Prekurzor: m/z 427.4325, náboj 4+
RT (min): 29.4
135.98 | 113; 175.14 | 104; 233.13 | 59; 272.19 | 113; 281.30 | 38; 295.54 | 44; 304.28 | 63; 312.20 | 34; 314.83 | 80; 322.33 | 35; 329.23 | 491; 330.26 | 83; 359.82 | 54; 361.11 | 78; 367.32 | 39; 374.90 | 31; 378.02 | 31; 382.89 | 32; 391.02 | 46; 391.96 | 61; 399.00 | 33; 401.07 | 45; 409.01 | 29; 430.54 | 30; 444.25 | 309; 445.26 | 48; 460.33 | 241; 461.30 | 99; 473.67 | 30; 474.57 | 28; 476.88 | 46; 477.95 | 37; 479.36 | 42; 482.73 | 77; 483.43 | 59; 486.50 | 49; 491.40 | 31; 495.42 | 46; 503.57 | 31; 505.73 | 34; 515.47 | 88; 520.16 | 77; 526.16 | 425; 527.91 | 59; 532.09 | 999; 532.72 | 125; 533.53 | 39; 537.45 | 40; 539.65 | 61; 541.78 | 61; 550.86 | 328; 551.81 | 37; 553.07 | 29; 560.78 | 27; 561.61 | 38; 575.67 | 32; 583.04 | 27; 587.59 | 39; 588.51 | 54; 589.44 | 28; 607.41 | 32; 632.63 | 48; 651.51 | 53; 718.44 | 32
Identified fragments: 175.14 -> y1 +R; 272.19 -> y2 +P; 329.23 -> y3 +G; 444.25 -> y4 +D; 532.09 -> y14+++; 515.47 -> b9++; 550.86 -> b10++ +A; 312.20 -> y3-NH3; 135.98 -> imm(Y); 445.26 -> y4 isotope
Assignment: IFRDGEESGAYDGPR with a calcium ion in place of two protons (+37.947 Da) (unlocalised) 0.90
Measured neutral mass: 1705.701 Da

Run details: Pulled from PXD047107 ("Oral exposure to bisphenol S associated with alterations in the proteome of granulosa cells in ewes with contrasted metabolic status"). The sample material stems from Ovis aries. The sample: strain: Ile-de-France; material: granulosa cells from preovulatory follicles; fraction: gel band 1. The digest was prepared with trypsin. Recorded on LTQ Orbitrap Velos. Fragment m/z values are accurate only to about 0.5.